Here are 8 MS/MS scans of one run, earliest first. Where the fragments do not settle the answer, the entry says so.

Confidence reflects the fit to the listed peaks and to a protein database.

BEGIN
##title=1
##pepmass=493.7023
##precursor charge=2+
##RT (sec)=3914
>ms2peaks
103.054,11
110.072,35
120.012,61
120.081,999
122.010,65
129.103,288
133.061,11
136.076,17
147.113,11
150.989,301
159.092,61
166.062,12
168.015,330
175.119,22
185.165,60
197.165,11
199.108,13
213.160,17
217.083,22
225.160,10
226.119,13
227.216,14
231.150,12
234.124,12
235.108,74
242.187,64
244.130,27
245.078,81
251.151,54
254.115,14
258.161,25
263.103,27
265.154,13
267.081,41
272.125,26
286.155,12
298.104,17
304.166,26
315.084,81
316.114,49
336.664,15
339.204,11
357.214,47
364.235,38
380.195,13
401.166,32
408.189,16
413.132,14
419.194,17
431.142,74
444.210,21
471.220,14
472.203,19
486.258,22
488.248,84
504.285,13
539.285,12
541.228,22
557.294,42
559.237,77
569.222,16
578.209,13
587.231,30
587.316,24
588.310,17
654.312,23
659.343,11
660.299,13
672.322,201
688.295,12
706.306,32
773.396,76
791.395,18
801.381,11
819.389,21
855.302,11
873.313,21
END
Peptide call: LKDEADFC[+45.9877]
P(correct): 90%
Assignments: imm(F) at 120.081; y1 at 168.015; b6 at 672.322; y2 at 315.084; internal-DE at 245.078; internal-DF-28 at 235.108; internal-DEAD at 431.142; b2 at 242.187; internal-DEA at 316.114; b3 at 357.214; b5 at 557.294; internal-DF at 263.103; internal-KD at 244.130; b6-18 at 654.312; internal-DE-28 at 217.083; b4 at 486.258; b7 at 819.389; internal-KDEA at 444.210; y7 at 873.313; a7 at 791.395; internal-DEA-18 at 298.104; b6(2+) at 336.664; b5-18 at 539.285; b7-18 at 801.381; b3-18 at 339.204; y7-18 at 855.302; b2-17 at 225.160

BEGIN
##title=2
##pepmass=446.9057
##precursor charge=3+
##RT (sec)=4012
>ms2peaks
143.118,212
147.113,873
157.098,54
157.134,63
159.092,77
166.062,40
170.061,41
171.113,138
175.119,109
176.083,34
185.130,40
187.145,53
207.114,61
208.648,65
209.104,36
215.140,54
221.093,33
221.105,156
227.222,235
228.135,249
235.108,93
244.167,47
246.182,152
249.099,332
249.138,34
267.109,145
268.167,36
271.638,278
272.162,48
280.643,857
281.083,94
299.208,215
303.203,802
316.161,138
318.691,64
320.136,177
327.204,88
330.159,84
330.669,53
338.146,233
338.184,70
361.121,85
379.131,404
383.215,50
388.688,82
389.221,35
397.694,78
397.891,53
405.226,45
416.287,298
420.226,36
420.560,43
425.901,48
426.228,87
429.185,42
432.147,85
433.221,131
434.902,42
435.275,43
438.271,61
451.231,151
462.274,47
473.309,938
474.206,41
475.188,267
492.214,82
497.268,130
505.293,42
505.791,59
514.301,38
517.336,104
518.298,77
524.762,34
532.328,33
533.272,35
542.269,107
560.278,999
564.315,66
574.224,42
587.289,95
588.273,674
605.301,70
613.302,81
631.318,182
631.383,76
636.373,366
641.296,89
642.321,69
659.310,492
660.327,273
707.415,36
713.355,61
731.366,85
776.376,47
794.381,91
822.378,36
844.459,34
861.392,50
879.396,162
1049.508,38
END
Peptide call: unassigned

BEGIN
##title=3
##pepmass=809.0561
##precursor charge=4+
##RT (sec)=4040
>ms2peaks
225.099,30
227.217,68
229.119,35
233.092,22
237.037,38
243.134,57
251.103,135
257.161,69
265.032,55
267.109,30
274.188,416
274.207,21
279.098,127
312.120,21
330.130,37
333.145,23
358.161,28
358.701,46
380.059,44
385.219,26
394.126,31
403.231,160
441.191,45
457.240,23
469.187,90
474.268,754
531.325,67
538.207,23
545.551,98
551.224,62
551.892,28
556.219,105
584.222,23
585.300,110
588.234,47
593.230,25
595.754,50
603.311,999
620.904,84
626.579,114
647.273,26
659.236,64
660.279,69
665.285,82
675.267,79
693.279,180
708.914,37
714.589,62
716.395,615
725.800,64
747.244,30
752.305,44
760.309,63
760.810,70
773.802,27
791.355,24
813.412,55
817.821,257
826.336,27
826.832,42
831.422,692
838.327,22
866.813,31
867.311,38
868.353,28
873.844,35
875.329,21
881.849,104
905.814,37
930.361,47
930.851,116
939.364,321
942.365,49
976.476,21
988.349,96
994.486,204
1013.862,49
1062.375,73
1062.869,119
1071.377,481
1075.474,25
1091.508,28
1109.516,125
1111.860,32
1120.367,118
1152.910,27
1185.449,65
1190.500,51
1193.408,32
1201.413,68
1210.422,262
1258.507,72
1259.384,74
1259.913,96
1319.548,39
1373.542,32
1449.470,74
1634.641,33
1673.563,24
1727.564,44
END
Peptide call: MAEHSHPERDEMS[+79.9663]DQDC[+45.9877]DYDLEAEVR
P(correct): 90%
Assignments: y5 at 603.311; y4 at 474.268; y7 at 831.422; y6 at 716.395; b18-98(2+) at 1071.377; y2 at 274.188; b16-98(2+) at 939.364; b20-98(2+) at 1210.422; b14-98(2+) at 817.821; y8 at 994.486; b6 at 693.279; y3 at 403.231; internal-DY-28 at 251.103; internal-DY at 279.098; y9 at 1109.516; b18(2+) at 1120.367; b15(2+) at 930.851; y5-18 at 585.300; b5 at 556.219; b15-98(2+) at 881.849; b16(2+) at 988.349; b4 at 469.187; b15(3+) at 620.904; a6 at 665.285; b6-18 at 675.267; y10 at 1258.507; b13-98(2+) 13C at 760.810; b11(2+) at 660.279; y2-17 at 257.161; b16(3+) at 659.236; b12(2+) at 725.800; b13-98(2+) at 760.309; internal-LE at 243.134; internal-DC[+45.9877] at 265.032; y7-18 at 813.412; b10 at 1190.500; b10(2+) at 595.754; b17-98(2+) at 1013.862; y6(2+) at 358.701; a4 at 441.191; internal-DC[+45.9877]D at 380.059; b11 at 1319.548; internal-DC[+45.9877]-28 at 237.037; b14(2+) 13C at 867.311; internal-EAE at 330.130; internal-DL at 229.119; b14-98 at 1634.641; y11 at 1373.542; b18-17(2+) at 1111.860; b14(2+) at 866.813; internal-DYD at 394.126; b18(3+) at 747.244; internal-EH at 267.109; internal-HS at 225.099; internal-DLE at 358.161; y9-18 at 1091.508; b19-98(2+) at 1152.910; y3-18 at 385.219; b9 at 1075.474; b5-18 at 538.207; y4-17 at 457.240; internal-EAE-18 at 312.120; y8-18 at 976.476

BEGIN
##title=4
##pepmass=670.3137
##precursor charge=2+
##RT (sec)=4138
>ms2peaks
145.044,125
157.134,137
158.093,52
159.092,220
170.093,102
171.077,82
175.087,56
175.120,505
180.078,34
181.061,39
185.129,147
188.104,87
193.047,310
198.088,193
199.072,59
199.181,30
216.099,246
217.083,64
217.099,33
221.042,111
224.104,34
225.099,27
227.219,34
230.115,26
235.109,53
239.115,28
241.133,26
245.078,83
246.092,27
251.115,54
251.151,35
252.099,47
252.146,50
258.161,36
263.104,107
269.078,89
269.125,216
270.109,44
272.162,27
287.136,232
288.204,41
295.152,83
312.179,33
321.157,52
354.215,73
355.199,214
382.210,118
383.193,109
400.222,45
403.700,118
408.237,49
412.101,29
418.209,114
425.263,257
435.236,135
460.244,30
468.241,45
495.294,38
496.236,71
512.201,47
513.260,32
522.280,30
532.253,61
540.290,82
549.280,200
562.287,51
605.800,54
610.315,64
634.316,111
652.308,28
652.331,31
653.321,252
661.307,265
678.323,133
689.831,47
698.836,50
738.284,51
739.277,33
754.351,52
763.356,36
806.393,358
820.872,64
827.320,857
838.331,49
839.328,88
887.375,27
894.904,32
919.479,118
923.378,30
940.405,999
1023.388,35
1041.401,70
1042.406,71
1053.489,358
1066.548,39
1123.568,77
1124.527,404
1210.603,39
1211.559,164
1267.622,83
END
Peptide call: QSAIIC[+45.9877]ENPYR
P(correct): 90%
Assignments: y7 at 940.405; y6 at 827.320; y1 at 175.120; y9 at 1124.527; y8 at 1053.489; parent-18(2+) at 661.307; b2 at 216.099; b3 at 287.136; b3-18 at 269.125; y4 at 549.280; b2-18 at 198.088; y10 at 1211.559; internal-AI at 185.129; internal-AI-28 at 157.134; y3 at 435.236; y5 at 678.323; b4-18 at 382.210; y3-17 at 418.209; b4-17 at 383.193; a2 at 188.104; y4-17 at 532.253; b2-17 at 199.072; y2-17 at 321.157; y1-17 at 158.093; b4 at 400.222; b3-17 at 270.109; b5-18 at 495.294; y7-17 at 923.378; internal-SAI at 272.162; b8-18 at 887.375

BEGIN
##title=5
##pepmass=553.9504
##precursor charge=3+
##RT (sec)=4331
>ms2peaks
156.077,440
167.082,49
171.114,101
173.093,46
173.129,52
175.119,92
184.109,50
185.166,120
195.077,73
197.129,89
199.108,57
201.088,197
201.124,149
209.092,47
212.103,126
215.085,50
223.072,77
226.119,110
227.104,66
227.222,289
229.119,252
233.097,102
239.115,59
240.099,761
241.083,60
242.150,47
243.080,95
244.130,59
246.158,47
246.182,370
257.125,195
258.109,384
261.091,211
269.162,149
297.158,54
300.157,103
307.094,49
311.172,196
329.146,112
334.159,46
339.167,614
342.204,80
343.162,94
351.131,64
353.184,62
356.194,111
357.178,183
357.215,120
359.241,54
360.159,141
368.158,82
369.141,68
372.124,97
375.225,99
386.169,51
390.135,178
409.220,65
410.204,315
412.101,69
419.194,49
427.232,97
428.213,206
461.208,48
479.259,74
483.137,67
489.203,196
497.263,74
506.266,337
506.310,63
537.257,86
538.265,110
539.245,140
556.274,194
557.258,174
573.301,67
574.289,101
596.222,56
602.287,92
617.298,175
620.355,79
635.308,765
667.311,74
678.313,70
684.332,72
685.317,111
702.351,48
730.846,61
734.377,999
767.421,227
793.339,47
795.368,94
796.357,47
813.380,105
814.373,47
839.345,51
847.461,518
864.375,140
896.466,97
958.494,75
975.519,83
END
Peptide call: Q[+0.9840]QVAEQQLVEMEVK
P(correct): 80%
Other candidates: QQVAEQ[+0.9840]QLVEMEVK - 10%; QQVAEQQLVEMEVK picked at isotope +1 - 5%
Assignments for the first candidate: y6 at 734.377; y5 at 635.308; b2-18 at 240.099; b3-18 at 339.167; y7 at 847.461; b2 at 258.109; y2 at 246.182; y4 at 506.266; b4-18 at 410.204; internal-VE at 229.119; internal-EM at 261.091; b4 at 428.213; internal-AE at 201.088; internal-VEME at 489.203; internal-QQ at 257.125; b3 at 357.178; internal-EME at 390.135; y5-18 at 617.298; b5 at 557.258; internal-VE-28 at 201.124; internal-VEM at 360.159; b5-18 at 539.245; y3-18 at 357.215; internal-AEQ at 329.146; b6 at 685.317; b7 at 813.380; internal-VAE at 300.157; internal-EM-28 at 233.097; internal-VA at 171.114; y3 at 375.225; internal-EME-18 at 372.124; internal-EM-18 at 243.080; b7-18 at 795.368; y8 at 975.519; internal-EQQ-18 at 368.158; internal-LVE at 342.204; y8-17 at 958.494; y8-18(2+) at 479.259; b6-18 at 667.311; b2-17 at 241.083; internal-EQQ at 386.169; internal-QL at 242.150; b7-17 at 796.357; internal-AE-28 at 173.093

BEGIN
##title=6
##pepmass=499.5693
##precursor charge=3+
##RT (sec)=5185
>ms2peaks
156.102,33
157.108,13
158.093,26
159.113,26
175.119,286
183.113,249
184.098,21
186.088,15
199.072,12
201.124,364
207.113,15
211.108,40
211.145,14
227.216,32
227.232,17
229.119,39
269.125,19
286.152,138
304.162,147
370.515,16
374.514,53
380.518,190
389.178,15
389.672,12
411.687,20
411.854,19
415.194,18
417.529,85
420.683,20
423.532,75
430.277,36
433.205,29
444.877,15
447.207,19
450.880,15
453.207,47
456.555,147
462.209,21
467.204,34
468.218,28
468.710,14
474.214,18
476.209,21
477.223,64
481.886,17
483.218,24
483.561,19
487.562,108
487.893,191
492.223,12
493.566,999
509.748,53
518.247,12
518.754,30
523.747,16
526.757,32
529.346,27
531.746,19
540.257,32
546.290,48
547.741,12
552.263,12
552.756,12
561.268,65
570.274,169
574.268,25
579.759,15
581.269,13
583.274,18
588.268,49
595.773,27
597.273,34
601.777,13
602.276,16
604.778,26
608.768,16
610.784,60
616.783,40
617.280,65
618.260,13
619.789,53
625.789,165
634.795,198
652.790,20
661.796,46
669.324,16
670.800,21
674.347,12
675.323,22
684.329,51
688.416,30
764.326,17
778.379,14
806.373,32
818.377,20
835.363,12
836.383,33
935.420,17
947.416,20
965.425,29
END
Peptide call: no confident match

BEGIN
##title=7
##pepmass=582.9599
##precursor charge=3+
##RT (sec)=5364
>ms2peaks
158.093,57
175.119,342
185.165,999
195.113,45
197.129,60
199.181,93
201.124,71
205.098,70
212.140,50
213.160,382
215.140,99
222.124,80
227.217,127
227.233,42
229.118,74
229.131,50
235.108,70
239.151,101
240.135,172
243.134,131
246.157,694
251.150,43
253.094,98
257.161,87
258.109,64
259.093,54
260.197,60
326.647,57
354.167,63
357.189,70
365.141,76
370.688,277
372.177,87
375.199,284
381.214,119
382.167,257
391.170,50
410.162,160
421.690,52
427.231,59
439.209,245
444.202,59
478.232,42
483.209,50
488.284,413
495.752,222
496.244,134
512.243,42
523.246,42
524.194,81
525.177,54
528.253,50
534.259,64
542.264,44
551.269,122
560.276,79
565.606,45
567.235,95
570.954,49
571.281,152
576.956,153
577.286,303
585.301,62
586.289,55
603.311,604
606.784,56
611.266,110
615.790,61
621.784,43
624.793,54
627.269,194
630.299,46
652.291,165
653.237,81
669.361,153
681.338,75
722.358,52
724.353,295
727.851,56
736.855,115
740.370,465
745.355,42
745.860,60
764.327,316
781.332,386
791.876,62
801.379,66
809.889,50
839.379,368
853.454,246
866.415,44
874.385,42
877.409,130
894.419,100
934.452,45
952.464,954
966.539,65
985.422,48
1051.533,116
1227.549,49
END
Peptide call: KQELEEILHDLEAR plus an aluminium ion in place of three protons (+23.958 Da), site not determined
P(correct): 90%
Assignments: y2 at 246.157; y5 at 603.311; y6 at 740.370; y4 at 488.284; b6 at 781.332; y1 at 175.119; parent-17(3+) at 577.286; y3 at 375.199; y6(2+) at 370.688; b6-18(2+) at 382.167; y7 at 853.454; b2-17 at 240.135; b5 at 652.291; parent-18(3+) at 576.956; internal-EL at 243.134; y12-18(2+) at 736.855; b2-18 at 239.151; b7 at 894.419; internal-EL-28 at 215.140; internal-HD at 253.094; b2 at 257.161; internal-QELE[+23.9581] at 524.194; y11(2+) at 681.338; internal-DL at 229.118; internal-DL-28 at 201.124; y3-18 at 357.189; y13-17(2+) at 801.379; y8 at 966.539; internal-QE at 258.109; y5-18 at 585.301; y10-18(2+) at 615.790; y12(2+) at 745.860; y7(2+) at 427.231; b5(2+) at 326.647; y1-17 at 158.093; y5-17 at 586.289; internal-ELE[+23.9581]E at 525.177; y10(2+) at 624.793; y6-18 at 722.358; y13(2+) at 809.889; y2-17 at 229.131; b6(2+) at 391.170; b10(2+) at 630.299; b10-17(2+) at 621.784; internal-LH at 251.150

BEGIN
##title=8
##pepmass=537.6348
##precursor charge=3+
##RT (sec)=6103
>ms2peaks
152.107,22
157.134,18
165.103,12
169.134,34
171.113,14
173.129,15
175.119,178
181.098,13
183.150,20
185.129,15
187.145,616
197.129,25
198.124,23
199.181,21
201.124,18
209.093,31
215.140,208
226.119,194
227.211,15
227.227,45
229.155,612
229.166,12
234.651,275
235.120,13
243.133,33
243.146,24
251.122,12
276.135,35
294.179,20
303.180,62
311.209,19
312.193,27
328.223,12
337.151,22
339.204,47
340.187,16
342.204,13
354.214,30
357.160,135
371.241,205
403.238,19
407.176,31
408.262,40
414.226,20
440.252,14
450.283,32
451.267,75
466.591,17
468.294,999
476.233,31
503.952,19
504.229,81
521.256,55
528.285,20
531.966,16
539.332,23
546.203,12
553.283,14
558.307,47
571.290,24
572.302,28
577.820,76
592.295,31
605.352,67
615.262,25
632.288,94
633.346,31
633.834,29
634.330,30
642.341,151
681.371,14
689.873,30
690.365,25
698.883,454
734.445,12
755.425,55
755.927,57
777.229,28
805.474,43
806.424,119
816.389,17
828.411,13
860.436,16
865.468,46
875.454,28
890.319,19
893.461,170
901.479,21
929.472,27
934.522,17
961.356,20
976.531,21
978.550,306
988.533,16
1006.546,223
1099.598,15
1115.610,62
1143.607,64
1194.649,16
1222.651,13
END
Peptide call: TLLEVLDSLHPPVR + a sodium ion in place of a proton (+21.982 Da) (site open)
P(correct): 90%
Assignments: y4 at 468.294; a2 at 187.145; y12(2+) at 698.883; a9 at 978.550; y4(2+) at 234.651; b9 at 1006.546; b2 at 215.140; y3 at 371.241; y1 at 175.119; b8 at 893.461; y11(2+) at 642.341; b7 at 806.424; y10(2+) at 577.820; y4-17 at 451.267; y5 at 605.352; b10 at 1143.607; y5(2+) at 303.180; a10 at 1115.610; y13(2+) 13C at 755.927; y13(2+) at 755.425; a8 at 865.468; y7 at 805.474; internal-LE at 243.133; y4-18 at 450.283; y12-18(2+) at 689.873; y3-17 at 354.214; y11-17(2+) 13C at 634.330; y11-17(2+) at 633.834; b8-18 at 875.454; b10(2+) at 572.302; y12-17(2+) at 690.365; b2-18 at 197.129; internal-PPV at 294.179; y9(2+) at 528.285; y13(3+) at 503.952; y7(2+) at 403.238; internal-SL at 201.124; b9-18 at 988.533; internal-SL-28 at 173.129; b11-18 at 1222.651; internal-HP at 235.120; internal-LEV at 342.204; b3 at 328.223

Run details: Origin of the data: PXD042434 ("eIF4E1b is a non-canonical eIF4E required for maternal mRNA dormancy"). Species of origin: Danio rerio. The proteins were cleaved with trypsin. For these spectra the fragmentation method was HCD.